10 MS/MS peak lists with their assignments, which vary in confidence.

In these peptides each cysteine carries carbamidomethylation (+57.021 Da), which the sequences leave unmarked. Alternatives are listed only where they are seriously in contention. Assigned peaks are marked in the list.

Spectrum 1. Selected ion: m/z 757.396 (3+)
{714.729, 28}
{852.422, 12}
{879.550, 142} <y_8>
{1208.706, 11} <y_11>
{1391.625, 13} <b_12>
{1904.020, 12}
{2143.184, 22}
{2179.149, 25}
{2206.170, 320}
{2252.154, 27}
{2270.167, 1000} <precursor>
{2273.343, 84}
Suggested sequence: M[+15.9949]IM[+15.9949]ATNRPDTLDPALLRPGR 60%

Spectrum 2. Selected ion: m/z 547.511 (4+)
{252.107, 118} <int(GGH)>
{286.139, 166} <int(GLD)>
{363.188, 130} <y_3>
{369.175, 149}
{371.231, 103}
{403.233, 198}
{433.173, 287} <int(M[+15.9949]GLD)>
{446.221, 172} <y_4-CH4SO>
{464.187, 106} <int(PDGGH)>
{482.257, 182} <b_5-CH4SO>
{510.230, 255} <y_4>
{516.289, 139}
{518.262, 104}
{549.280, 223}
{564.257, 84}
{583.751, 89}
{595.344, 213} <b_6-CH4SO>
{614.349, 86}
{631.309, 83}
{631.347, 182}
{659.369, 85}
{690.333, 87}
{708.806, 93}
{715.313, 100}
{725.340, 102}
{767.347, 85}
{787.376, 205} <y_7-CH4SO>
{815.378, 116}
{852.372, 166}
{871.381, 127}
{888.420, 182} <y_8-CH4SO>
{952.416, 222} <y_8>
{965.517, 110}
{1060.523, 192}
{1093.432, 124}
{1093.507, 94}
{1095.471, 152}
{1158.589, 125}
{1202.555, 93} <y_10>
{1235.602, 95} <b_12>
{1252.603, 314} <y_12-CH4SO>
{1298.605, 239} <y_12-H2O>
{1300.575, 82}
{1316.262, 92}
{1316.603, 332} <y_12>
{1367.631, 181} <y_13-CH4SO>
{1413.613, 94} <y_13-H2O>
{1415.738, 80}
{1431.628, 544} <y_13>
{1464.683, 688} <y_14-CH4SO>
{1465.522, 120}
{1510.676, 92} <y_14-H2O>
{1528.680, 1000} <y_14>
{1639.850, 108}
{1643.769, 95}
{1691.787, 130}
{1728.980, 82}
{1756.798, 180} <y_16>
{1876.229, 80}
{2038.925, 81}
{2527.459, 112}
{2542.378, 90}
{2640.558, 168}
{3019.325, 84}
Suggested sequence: IM[+15.9949]GLDLPDGGHLTHGFM[+15.9949]TDK 90%
Order taken from the database: I1-L4, D5-L6, H11-L12, T13-F16, T18-K20

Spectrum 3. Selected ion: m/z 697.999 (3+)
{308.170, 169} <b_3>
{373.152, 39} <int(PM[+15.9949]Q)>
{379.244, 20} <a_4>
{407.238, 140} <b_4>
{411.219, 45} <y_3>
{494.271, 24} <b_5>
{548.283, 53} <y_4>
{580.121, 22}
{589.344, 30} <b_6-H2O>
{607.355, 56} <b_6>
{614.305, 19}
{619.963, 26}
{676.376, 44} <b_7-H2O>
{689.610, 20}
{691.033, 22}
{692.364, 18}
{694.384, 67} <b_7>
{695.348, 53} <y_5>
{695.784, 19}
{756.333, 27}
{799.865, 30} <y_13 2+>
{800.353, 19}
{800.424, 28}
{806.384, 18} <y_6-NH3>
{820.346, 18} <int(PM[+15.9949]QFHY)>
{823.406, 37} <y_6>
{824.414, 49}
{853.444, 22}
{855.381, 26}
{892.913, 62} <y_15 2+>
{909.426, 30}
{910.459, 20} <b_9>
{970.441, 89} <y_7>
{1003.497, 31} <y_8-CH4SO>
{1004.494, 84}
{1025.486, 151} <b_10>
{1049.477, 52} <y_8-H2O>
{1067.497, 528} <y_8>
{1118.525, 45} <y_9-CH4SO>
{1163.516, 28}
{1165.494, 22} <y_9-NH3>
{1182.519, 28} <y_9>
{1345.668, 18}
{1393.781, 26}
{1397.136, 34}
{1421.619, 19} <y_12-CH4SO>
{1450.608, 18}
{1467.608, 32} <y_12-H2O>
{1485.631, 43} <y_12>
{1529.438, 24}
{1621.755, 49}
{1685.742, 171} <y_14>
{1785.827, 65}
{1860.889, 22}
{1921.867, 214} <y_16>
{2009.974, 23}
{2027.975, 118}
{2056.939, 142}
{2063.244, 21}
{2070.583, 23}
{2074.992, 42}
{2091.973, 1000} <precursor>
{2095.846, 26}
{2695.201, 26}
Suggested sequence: GLHVSLSTDDPM[+15.9949]QFHYTK 99%
Order taken from the database: G1-L2, T8-D9, Y16-K18

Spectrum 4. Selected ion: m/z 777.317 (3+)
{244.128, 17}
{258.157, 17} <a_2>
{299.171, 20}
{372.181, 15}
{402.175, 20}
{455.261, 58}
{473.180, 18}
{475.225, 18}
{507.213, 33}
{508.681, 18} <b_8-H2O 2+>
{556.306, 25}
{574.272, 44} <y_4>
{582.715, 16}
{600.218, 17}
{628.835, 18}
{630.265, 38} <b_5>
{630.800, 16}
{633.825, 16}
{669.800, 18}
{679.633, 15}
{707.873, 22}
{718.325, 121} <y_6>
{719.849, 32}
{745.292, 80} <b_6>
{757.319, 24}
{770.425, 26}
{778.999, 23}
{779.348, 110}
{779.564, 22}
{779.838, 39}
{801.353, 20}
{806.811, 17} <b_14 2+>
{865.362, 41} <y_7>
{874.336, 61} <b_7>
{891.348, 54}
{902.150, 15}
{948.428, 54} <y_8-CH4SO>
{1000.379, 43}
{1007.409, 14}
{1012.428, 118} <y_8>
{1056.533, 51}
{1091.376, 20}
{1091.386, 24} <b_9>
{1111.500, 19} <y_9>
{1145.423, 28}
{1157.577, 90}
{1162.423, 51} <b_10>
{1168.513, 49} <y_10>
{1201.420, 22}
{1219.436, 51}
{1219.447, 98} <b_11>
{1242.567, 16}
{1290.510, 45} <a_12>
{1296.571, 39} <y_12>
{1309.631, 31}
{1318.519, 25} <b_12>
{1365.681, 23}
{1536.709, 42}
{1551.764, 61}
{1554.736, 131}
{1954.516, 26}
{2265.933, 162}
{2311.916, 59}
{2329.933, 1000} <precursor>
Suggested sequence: RECPSDECGAGVFM[+15.9949]GSHFDR 99%
Order taken from the database: R1-S5, G15-S16, H17-R20

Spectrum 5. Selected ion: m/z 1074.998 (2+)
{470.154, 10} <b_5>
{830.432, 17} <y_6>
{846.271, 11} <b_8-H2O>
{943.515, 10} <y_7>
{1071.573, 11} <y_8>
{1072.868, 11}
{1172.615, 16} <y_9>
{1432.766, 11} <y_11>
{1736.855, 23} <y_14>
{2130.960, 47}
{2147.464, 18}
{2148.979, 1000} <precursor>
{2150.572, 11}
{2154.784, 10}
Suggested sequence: [-17.0265]-QEGDGCSFITQLVNHFWK 90%
Order taken from the database: Q1-D4, C6-S7, F8-I9, V13-K18

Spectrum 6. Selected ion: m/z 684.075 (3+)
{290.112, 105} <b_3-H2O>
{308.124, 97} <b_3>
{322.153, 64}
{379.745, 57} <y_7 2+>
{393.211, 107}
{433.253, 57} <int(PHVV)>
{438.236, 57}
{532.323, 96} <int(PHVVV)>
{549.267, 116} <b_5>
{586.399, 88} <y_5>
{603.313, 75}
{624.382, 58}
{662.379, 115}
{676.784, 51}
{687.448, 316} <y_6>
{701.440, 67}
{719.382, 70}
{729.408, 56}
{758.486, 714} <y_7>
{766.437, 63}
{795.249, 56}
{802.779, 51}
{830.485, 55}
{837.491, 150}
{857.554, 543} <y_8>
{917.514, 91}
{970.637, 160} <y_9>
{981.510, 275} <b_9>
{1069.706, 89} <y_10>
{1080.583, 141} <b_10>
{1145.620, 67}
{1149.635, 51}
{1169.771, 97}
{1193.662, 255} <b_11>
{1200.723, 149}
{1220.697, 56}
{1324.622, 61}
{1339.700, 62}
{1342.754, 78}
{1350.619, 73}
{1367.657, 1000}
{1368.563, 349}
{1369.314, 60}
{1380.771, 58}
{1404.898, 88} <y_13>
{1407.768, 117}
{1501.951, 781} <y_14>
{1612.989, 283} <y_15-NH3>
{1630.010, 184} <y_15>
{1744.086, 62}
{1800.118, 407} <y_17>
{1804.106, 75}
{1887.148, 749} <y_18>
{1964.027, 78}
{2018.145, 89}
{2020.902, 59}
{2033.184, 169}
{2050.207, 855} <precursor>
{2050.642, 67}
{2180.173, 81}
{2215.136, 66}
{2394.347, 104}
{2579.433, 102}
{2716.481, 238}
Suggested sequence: YSGLQPHVVVLVATVRALK 99%
Order taken from the database: H7-V9, V15-K19

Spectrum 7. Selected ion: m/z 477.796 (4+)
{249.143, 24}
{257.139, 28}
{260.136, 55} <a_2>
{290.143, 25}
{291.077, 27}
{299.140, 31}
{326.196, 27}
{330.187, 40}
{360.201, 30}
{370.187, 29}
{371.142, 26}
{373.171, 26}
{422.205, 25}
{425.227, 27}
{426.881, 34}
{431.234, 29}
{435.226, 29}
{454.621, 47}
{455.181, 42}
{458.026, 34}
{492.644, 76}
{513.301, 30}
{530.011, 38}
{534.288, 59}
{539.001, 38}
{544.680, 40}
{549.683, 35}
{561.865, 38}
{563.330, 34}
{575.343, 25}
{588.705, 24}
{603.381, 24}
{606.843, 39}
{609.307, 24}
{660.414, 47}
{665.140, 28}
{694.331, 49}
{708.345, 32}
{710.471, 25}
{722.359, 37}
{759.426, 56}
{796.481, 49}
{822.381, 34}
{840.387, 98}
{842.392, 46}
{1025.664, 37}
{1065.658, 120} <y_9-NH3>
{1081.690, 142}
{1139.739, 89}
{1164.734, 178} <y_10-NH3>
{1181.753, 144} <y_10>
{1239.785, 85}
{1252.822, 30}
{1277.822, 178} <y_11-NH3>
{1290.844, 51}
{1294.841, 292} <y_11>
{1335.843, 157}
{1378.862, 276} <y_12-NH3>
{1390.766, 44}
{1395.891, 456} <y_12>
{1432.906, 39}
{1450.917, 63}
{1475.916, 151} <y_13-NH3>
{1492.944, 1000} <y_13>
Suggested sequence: TWKPTLVILRINRAAR 90%
Order taken from the database: T1-K3, V7-R16

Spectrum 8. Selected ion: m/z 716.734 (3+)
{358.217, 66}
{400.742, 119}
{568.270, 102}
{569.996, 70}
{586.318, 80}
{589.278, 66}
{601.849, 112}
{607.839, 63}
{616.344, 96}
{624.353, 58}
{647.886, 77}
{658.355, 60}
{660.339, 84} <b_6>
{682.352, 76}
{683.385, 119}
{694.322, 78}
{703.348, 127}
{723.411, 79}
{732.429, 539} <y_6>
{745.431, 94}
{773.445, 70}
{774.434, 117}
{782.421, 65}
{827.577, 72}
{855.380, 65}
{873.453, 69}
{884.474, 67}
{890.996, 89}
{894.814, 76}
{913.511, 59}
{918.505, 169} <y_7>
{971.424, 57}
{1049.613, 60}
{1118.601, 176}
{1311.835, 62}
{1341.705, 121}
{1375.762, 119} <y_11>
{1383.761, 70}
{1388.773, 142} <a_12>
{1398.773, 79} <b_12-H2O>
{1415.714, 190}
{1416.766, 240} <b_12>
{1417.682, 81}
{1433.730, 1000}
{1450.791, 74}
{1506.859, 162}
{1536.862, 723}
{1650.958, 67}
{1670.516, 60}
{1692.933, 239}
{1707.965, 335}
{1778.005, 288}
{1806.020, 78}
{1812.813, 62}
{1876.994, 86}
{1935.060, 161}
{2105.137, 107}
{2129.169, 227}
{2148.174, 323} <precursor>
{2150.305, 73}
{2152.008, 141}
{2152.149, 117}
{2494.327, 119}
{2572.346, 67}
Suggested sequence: TPFRTGIKESLWPFLIDK 60%

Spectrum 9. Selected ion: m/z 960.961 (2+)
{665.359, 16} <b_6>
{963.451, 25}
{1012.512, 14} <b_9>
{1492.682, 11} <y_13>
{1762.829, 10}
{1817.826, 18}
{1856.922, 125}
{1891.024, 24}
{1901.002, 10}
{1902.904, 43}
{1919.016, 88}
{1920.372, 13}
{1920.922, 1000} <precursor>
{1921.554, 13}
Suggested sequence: DISLVHSM[+15.9949]IPLGSCTM[+15.9949]K 60%

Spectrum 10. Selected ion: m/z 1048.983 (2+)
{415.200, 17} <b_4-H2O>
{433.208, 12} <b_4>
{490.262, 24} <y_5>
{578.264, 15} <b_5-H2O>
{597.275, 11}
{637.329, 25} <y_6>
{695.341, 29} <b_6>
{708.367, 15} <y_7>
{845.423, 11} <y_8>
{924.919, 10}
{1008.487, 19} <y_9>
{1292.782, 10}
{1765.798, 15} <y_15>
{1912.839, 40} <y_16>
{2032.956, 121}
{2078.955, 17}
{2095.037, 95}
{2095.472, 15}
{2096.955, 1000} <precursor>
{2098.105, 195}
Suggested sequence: AIM[+15.9949]TYVSCFYHAFSGAQK 90%
Order taken from the database: A1-I2, Y5-V6, S7-F9, S14-K18

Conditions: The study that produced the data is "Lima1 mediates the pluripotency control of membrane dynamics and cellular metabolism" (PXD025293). The sample derives from Mus musculus. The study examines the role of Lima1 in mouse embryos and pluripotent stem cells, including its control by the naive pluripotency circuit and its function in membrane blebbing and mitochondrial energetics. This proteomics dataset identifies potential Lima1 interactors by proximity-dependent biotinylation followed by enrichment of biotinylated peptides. enzyme=trypsin. Data were collected on timsTOF Pro. Where isotope peaks gave a fragment's charge, it was converted to its singly charged m/z.